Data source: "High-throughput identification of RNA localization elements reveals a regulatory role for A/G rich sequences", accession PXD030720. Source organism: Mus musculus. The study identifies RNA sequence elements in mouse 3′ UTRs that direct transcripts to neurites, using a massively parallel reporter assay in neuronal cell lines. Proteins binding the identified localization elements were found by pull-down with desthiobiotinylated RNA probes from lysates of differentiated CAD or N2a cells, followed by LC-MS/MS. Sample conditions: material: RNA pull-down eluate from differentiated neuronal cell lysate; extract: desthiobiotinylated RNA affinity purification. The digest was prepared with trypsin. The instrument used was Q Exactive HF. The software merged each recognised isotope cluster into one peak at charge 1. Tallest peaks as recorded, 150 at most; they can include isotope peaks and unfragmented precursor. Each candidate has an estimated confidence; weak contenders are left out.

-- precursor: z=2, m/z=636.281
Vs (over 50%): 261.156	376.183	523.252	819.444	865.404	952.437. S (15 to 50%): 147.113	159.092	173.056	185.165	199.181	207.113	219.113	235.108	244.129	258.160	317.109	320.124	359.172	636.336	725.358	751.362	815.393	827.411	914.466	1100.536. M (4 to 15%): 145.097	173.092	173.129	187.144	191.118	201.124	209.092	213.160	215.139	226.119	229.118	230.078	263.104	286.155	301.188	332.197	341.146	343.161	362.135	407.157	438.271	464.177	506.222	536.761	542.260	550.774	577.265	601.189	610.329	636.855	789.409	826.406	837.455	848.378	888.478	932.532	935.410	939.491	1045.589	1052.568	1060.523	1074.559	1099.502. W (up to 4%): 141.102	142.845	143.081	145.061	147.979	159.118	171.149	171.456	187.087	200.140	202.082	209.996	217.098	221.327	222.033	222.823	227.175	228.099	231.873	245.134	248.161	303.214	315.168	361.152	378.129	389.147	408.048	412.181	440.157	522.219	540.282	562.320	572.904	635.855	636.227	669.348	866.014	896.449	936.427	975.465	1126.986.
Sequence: GDFSNDIFDNK
Confidence in the match: 99%
PTMs: none | Elemental formula: C55H78N14O21 | Calculated monoisotopic mass: 1270.5466 Da | Source protein: Interferon-induced, double-stranded RNA-activated protein kinase (Eif2ak2, Q03963) | Protein positions: 464-474 | Taxon: Mus musculus | Residues whose order the peaks leave open: G1-D2, D6-I7
Fragment annotation: 952.437 y8+ | 523.252 y4+ | 865.404 y7+ | 261.156 y2+ | 376.183 y3+ | 235.108 int. FS | 751.362 y6+ | 147.113 y1+ | 207.113 int. FS-CO | 317.109 int. SND | 244.129 y2-NH3+ | 173.056 b2+ | 320.124 b3+ | 464.177 int. DFSN | 1099.502 y9+ | 201.124 int. DI-CO | 935.410 y8-NH3+ | 263.104 int. DF | 506.222 y4-NH3+ | 848.378 y7-NH3+ | 407.157 b4+ | 229.118 int. DI | 343.161 int. NDI | 230.078 int. ND | 389.147 b4-H2O+ | 202.082 int. SN | 245.134 y2-NH3+ iso1 | 217.098 int. FS-H2O | 145.061 a2+